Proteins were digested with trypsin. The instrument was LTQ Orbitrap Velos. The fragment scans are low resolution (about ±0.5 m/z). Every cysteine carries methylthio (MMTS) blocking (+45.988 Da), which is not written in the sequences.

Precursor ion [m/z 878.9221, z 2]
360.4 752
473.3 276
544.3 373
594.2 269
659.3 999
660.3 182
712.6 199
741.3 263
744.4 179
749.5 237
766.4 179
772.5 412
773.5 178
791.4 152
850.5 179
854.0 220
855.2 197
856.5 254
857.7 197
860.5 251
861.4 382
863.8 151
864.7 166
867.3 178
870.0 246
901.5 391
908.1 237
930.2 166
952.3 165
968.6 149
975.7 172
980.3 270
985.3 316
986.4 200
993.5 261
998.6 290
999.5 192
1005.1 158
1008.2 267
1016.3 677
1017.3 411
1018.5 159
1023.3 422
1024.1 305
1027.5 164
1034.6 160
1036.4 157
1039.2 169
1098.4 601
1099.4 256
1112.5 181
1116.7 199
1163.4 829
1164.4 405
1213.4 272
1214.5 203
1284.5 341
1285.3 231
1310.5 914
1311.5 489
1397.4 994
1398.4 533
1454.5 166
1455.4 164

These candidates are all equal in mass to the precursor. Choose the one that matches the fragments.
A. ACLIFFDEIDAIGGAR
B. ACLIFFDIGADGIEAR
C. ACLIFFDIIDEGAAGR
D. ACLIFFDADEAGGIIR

(A)
Number of matched b and y ions: 19 for A, 9 for B, 9 for C and 8 for D.

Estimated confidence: secure, 99%
Fragment annotation:
360.4: y4
473.3: y5
544.3: y6
594.2: b5
659.3: y7
660.3: y7 M+1
712.6: y13++
741.3: b6
772.5: y8
773.5: y8 M+1
856.5: b7
870.0: prec-H2O++
901.5: y9
985.3: b8
986.4: b8 M+1
1016.3: y10
1017.3: y10 M+1
1098.4: b9
1099.4: b9 M+1
1163.4: y11
1164.4: y11 M+1
1213.4: b10
1214.5: b10 M+1
1284.5: b11
1285.3: b11 M+1
1310.5: y12
1311.5: y12 M+1
1397.4: b12
1398.4: b12 M+1
1454.5: b13
1455.4: b13 M+1